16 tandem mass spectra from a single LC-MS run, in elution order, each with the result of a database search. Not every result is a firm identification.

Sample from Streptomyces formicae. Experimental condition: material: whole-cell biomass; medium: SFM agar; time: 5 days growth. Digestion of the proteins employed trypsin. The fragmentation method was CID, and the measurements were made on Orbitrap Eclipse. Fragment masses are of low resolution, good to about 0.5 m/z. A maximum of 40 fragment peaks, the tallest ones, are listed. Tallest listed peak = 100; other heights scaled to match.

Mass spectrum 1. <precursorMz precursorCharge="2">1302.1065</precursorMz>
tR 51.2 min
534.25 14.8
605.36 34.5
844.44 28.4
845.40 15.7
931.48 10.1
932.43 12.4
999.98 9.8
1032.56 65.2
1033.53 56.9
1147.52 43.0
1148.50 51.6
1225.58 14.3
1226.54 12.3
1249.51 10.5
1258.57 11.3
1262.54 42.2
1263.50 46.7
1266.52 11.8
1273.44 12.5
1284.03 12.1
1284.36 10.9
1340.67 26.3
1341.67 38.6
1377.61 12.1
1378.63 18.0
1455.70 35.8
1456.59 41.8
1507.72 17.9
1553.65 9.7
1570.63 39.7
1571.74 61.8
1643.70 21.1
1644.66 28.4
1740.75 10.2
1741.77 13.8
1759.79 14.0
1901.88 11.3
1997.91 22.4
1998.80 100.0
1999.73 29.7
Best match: [+304.2071]-AGTAPGAEHEDDDTSPGAAEPFR via the M+1 peak - highly likely
Fragment matches: 534.25 -> b3, 605.36 -> b4, 844.44 -> y8, 845.40 -> y8 isotope, 931.48 -> y9, 1032.56 -> y10, 1147.52 -> y11, 1225.58 -> b10, 1226.54 -> b10 isotope, 1262.54 -> y12, 1340.67 -> b11, 1377.61 -> y13, 1455.70 -> b12, 1553.65 -> b13-17, 1570.63 -> b13, 1643.70 -> y15, 1740.75 -> b15-18, 1741.77 -> b15-17, 1997.91 -> y19

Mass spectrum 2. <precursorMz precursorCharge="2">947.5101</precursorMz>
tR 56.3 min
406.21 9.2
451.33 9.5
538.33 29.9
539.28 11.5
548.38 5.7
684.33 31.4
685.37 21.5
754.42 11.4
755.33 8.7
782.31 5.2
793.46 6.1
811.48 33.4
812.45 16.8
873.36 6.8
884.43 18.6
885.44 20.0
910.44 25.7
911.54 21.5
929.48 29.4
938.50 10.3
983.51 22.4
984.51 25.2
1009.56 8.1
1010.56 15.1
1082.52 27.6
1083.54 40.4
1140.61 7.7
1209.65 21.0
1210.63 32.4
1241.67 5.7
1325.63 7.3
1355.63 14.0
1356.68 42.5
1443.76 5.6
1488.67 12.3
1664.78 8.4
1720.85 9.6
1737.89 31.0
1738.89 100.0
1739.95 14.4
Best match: [+304.2071]-TYDAEVVGTDSK[+304.2071] via the M+1 peak - almost certain
Fragment matches: 406.21 -> b1, 451.33 -> y1, 538.33 -> y2, 539.28 -> y2 isotope, 684.33 -> b3, 754.42 -> y4, 755.33 -> b4, 793.46 -> y5-18, 811.48 -> y5, 812.45 -> y5 isotope, 884.43 -> b5, 910.44 -> y6, 983.51 -> b6, 1009.56 -> y7, 1082.52 -> b7, 1209.65 -> y9, 1355.63 -> b10

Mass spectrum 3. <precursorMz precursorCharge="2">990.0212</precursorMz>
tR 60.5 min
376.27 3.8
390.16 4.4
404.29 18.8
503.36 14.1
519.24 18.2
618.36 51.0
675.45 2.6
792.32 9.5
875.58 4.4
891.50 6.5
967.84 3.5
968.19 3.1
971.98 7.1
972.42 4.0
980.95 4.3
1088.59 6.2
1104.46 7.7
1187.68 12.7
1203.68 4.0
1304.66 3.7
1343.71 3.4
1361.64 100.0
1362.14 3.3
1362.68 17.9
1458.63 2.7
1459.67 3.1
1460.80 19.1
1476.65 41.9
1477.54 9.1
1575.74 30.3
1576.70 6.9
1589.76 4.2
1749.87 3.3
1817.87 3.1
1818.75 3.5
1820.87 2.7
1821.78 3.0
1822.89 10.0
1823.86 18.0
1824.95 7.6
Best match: [+304.2071]-VVN[+0.9840]GTVNVVGTDEGSAR - almost certain
Fragment matches: 376.27 -> a1, 390.16 -> y4, 404.29 -> b1, 503.36 -> b2, 519.24 -> y5, 618.36 -> b3, 675.45 -> b4, 792.32 -> y8, 875.58 -> b6, 891.50 -> y9, 980.95 -> p-18^2+, 1088.59 -> b8, 1104.46 -> y11, 1187.68 -> b9, 1203.68 -> y12, 1304.66 -> y13, 1343.71 -> y14-18, 1361.64 -> y14, 1458.63 -> y15-18, 1459.67 -> y15-17, 1460.80 -> b12, 1476.65 -> y15, 1477.54 -> y15 isotope, 1575.74 -> y16, 1576.70 -> y16 isotope, 1589.76 -> b13

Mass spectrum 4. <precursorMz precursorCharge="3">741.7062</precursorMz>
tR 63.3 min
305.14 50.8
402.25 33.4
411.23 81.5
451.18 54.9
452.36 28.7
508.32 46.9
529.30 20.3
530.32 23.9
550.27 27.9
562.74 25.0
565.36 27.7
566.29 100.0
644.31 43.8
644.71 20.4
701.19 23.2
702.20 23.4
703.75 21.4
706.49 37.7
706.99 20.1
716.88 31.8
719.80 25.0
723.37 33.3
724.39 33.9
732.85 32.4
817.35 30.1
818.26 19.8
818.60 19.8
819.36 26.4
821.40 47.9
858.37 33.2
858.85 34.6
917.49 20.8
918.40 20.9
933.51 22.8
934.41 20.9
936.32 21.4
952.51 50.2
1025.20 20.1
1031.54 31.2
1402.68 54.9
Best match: [+304.2071]-SGINEFN[+0.9840]GYDPDTGK[+304.2071] - highly likely
Fragment matches: 305.14 -> y3^2+, 411.23 -> y5^2+, 451.18 -> y1, 508.32 -> y2, 550.27 -> y7^2+, 562.74 -> b8^2+, 644.31 -> b9^2+, 702.20 -> b10^2+, 724.39 -> y4, 821.40 -> y5, 858.85 -> b13^2+, 918.40 -> y6-18, 952.51 -> b6, 1402.68 -> b10

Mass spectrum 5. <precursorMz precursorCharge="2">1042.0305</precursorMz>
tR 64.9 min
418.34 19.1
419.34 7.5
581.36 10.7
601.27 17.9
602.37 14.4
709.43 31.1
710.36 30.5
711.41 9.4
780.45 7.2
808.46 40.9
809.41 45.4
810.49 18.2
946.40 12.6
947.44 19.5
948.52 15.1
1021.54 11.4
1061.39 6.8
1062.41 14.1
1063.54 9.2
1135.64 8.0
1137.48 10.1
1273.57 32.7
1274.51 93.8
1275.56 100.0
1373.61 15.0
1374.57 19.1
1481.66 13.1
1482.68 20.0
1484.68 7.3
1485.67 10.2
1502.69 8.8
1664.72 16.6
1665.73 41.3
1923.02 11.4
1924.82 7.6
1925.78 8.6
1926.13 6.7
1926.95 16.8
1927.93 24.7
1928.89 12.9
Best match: [+304.2071]-LYQVPDDTEDAAAAAAR via the M+2 peak - highly likely
Fragment matches: 418.34 -> b1, 419.34 -> b1 isotope, 581.36 -> b2, 601.27 -> y7, 709.43 -> b3, 780.45 -> a4, 808.46 -> b4, 946.40 -> y10, 1061.39 -> y11, 1135.64 -> b7, 1273.57 -> y13, 1482.68 -> y15-18

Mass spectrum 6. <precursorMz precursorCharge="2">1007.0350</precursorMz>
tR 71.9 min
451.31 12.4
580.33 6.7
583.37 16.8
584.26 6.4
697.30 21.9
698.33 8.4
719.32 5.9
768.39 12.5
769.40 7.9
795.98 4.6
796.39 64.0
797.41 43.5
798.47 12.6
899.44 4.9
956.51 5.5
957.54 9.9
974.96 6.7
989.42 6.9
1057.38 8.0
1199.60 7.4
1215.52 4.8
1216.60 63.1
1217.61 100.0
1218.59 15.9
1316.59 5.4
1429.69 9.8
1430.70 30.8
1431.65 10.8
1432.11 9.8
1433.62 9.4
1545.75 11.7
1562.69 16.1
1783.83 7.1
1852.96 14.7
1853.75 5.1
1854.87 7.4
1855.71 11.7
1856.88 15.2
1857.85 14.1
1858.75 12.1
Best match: [+304.2071]-YDN[+0.9840]VPYGTAFEK[+304.2071] - highly likely
Fragment matches: 451.31 -> y1, 580.33 -> y2, 583.37 -> b2, 584.26 -> b2 isotope, 698.33 -> b3, 798.47 -> y4, 899.44 -> y5, 956.51 -> y6, 1057.38 -> b6, 1199.60 -> y8-17, 1215.52 -> b8, 1216.60 -> y8, 1430.70 -> y10, 1431.65 -> y10 isotope, 1433.62 -> b10, 1545.75 -> y11, 1562.69 -> b11

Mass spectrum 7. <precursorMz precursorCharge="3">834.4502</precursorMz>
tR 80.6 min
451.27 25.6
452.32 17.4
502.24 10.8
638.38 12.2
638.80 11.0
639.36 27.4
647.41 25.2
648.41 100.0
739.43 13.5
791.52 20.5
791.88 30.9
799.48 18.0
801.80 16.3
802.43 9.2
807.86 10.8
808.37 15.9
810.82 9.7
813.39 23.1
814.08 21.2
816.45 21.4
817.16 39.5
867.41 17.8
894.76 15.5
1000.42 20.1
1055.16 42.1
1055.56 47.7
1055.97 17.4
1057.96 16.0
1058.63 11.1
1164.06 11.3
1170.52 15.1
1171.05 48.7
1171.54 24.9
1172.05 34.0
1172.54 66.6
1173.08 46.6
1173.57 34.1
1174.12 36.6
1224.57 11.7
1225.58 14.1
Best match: [+304.2071]-GFETSWPDK[+304.2071]INDDVLR via the M+1 peak - more likely than not
Fragment matches: 502.24 -> y4, 638.38 -> b3, 639.36 -> y8^2+, 739.43 -> b4, 808.37 -> b5-18, 1000.42 -> b12^2+, 1057.96 -> b13^2+, 1164.06 -> b15^2+, 1224.57 -> b8

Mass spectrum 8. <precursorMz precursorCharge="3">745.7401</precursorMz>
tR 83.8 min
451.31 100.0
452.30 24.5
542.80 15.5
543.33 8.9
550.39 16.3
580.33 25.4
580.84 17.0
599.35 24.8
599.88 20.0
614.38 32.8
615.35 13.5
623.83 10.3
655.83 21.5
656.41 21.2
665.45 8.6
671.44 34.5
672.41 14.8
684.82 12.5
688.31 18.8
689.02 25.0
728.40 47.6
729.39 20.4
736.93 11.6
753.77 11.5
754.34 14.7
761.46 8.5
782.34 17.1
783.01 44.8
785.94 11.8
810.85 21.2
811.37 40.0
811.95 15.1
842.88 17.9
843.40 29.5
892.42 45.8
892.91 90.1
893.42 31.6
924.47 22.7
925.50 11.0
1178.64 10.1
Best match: [+304.2071]-TEIIDATESELGGYK[+304.2071] via the M+1 peak - highly likely
Fragment matches: 451.31 -> y1, 452.30 -> y1 isotope, 580.33 -> b8-18^2+, 614.38 -> y2, 615.35 -> y2 isotope, 623.83 -> b9-18^2+, 671.44 -> y3, 672.41 -> y3 isotope, 688.31 -> b10-18^2+, 728.40 -> y4, 729.39 -> y4 isotope, 754.34 -> b11^2+, 761.46 -> b4, 782.34 -> b12^2+, 811.37 -> b13^2+, 892.91 -> b14^2+

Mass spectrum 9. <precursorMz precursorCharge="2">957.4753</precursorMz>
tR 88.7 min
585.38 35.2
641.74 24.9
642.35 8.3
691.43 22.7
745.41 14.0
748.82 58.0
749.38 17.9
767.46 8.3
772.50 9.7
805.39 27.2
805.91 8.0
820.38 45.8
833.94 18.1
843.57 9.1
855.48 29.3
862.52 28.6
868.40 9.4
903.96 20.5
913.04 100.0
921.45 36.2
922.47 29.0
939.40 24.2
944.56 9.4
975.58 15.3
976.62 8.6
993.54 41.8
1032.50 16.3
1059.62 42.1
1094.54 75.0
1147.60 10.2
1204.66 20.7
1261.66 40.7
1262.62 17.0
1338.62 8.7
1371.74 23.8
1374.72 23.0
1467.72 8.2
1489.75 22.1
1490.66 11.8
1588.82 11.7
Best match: [+304.2071]-VC[+57.0215]NMLATPFETGQAA - highly likely
Fragment matches: 820.38 -> y8, 921.45 -> y9, 922.47 -> b5, 975.58 -> b6-18, 976.62 -> b6-18 isotope, 993.54 -> b6, 1094.54 -> b7, 1338.62 -> b9, 1467.72 -> b10

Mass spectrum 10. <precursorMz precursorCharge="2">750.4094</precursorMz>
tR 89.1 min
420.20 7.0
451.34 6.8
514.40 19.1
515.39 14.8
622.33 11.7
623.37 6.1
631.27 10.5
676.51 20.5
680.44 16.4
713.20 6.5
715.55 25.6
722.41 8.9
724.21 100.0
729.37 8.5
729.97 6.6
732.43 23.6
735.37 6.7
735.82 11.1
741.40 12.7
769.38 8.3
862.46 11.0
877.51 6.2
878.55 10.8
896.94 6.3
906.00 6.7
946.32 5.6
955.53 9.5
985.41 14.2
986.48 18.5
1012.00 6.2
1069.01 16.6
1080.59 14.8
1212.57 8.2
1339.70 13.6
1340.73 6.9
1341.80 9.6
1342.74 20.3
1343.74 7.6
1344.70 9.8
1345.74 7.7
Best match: [+304.2071]-DSDFTDLLLR via the M+1 peak - more likely than not
Fragment matches: 420.20 -> b1, 514.40 -> y4, 622.33 -> b3, 623.37 -> b3 isotope, 769.38 -> b4, 877.51 -> y7, 985.41 -> b6, 1080.59 -> b7-18

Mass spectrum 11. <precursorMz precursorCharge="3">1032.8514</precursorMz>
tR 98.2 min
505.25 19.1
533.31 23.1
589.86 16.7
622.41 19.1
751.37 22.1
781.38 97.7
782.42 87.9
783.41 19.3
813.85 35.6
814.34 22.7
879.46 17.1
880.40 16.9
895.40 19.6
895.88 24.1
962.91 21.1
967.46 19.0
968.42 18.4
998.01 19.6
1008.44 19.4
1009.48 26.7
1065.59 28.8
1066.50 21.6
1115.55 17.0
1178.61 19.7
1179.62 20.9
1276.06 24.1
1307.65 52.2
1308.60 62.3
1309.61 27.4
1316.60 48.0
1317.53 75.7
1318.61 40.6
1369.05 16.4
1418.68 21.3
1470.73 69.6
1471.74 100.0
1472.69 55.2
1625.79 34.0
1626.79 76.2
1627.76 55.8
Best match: [+304.2071]-VFAEQEGLEYPLVSDFWPHGEVSR via the M+1 peak - less likely
Fragment matches: 533.31 -> b2-18 or b7^2+, 589.86 -> b8^2+, 622.41 -> b3, 751.37 -> b4, 781.38 -> y7, 813.85 -> y14^2+, 879.46 -> b5, 895.40 -> y15^2+, 967.46 -> y8, 1008.44 -> b6, 1065.59 -> b7, 1066.50 -> b7 isotope, 1178.61 -> b8, 1307.65 -> b9, 1316.60 -> y11, 1470.73 -> b10, 1625.79 -> y14

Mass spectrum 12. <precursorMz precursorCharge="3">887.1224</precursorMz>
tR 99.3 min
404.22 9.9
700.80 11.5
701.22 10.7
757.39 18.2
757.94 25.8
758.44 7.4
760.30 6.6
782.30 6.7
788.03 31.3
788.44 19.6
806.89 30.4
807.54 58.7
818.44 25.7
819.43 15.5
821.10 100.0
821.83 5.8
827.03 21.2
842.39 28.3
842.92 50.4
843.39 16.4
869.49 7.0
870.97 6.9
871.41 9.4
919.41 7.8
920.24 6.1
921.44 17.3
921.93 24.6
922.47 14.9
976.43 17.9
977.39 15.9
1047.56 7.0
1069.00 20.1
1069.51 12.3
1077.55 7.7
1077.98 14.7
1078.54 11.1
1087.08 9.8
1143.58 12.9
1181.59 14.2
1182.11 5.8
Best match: [+304.2071]-TFYDNVVDAALVAGTPQSPQVY - about even
Fragment matches: 757.39 -> b11^2+, 806.89 -> b12^2+, 818.44 -> y7, 819.43 -> y7 isotope, 842.92 -> b13^2+, 871.41 -> b14^2+, 919.41 -> y8, 921.93 -> b15^2+, 976.43 -> y9, 1047.56 -> y10, 1077.98 -> b18^2+, 1143.58 -> b7

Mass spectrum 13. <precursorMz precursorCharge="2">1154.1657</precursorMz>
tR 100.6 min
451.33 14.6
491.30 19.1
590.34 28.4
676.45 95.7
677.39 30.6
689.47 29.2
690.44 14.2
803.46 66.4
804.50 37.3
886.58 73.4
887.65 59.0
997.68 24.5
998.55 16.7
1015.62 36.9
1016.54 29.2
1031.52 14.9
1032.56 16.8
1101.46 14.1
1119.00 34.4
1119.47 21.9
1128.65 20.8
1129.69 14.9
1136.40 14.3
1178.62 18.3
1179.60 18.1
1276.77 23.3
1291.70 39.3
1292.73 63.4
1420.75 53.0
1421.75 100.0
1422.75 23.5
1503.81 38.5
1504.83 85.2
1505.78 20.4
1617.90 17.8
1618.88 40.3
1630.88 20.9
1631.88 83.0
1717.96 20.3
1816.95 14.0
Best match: [+304.2071]-WVVNPMFIEPLPQK[+304.2071] via the M+1 peak - highly likely
Fragment matches: 451.33 -> y1, 491.30 -> b1, 590.34 -> b2, 676.45 -> y3, 677.39 -> y3 isotope, 689.47 -> b3, 690.44 -> b3 isotope, 803.46 -> b4, 804.50 -> b4 isotope, 886.58 -> y5, 997.68 -> y6-18, 1015.62 -> y6, 1016.54 -> y6 isotope, 1031.52 -> b6, 1128.65 -> y7, 1129.69 -> y7 isotope, 1178.62 -> b7, 1291.70 -> b8, 1420.75 -> b9, 1503.81 -> y10, 1617.90 -> y11, 1630.88 -> b11

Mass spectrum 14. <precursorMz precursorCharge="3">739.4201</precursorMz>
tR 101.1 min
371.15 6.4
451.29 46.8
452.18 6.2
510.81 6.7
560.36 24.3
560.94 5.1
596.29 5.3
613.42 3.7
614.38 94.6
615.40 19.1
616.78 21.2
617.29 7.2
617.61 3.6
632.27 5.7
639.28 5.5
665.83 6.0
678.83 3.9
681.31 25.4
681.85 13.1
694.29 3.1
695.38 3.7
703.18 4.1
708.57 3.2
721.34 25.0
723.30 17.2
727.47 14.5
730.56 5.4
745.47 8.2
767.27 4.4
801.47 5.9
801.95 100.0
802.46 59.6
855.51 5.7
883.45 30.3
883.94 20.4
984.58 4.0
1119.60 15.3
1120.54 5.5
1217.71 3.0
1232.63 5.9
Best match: [+304.2071]-N[+0.9840]GFVPEAVLEQLYK[+304.2071] - highly likely
Fragment matches: 451.29 -> y1, 452.18 -> y1 isotope, 510.81 -> b7^2+, 560.36 -> b8^2+, 614.38 -> y2, 615.40 -> y2 isotope, 616.78 -> b9^2+, 681.31 -> b10^2+, 695.38 -> a4, 723.30 -> b4, 727.47 -> y3, 745.47 -> b11^2+, 801.95 -> b12^2+, 855.51 -> y4, 883.45 -> b13^2+, 984.58 -> y5, 1119.60 -> b8, 1120.54 -> b8 isotope, 1232.63 -> b9

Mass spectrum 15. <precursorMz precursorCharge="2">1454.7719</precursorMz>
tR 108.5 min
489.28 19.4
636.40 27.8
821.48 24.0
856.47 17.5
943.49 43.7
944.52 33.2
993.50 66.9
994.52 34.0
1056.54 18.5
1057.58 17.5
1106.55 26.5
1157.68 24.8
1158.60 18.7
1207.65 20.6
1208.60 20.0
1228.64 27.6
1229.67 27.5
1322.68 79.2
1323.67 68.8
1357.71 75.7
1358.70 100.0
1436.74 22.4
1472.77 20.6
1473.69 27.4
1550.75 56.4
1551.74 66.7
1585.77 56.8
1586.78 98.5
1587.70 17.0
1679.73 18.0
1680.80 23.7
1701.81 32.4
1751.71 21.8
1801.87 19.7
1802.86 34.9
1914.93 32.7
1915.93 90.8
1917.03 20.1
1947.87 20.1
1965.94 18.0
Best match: [+304.2071]-ALFGQGDLTDLDEATLSAALSELPR via the M+1 peak - almost certain
Fragment matches: 489.28 -> b2, 636.40 -> b3, 821.48 -> b5, 856.47 -> y8, 943.49 -> y9, 944.52 -> y9 isotope, 993.50 -> b7, 994.52 -> b7 isotope, 1056.54 -> y10, 1106.55 -> b8, 1157.68 -> y11, 1158.60 -> y11 isotope, 1207.65 -> b9, 1228.64 -> y12, 1322.68 -> b10, 1323.67 -> b10 isotope, 1357.71 -> y13, 1472.77 -> y14, 1550.75 -> b12, 1551.74 -> b12 isotope, 1585.77 -> y15, 1679.73 -> b13, 1801.87 -> y17, 1914.93 -> y18, 1947.87 -> b16-17

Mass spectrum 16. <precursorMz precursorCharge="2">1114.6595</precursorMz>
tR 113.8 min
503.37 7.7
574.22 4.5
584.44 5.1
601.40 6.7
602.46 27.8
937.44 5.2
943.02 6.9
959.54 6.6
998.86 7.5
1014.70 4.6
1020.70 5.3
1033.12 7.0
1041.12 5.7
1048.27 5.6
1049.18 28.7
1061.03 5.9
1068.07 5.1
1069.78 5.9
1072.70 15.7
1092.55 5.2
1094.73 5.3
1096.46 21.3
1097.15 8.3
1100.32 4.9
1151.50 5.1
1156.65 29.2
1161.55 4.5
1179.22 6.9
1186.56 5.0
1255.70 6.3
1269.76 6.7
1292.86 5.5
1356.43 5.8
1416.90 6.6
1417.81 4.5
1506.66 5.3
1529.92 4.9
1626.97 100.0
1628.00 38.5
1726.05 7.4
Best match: [+304.2071]-PTVPLFLPAVTWVGSALR - highly likely
Fragment matches: 602.46 -> b3 or y6, 959.54 -> b6, 1072.70 -> b7, 1156.65 -> y11, 1269.76 -> y12, 1416.90 -> y13, 1417.81 -> y13 isotope, 1529.92 -> y14, 1626.97 -> y15, 1628.00 -> y15 isotope